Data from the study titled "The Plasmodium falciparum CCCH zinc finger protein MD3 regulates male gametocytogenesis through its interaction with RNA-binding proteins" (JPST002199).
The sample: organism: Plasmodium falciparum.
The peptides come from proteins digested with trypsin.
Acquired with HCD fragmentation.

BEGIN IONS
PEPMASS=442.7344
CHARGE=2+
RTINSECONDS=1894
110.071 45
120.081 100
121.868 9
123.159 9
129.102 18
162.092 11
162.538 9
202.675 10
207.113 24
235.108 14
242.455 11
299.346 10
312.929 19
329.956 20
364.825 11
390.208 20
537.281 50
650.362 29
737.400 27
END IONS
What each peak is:
390.208 → y3
537.281 → y4
650.362 → y5
737.400 → y6
235.108 → b2
207.113 → a2
120.081 → immonium F
Suggested sequence: FSIFSQR - confident, 98%
Mods: none
Calculated mass: 883.4552 Da
Mass error: -1.1 ppm
Intensity explained: 59%
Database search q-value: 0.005
Order not fixed by the main ion series: S5-R7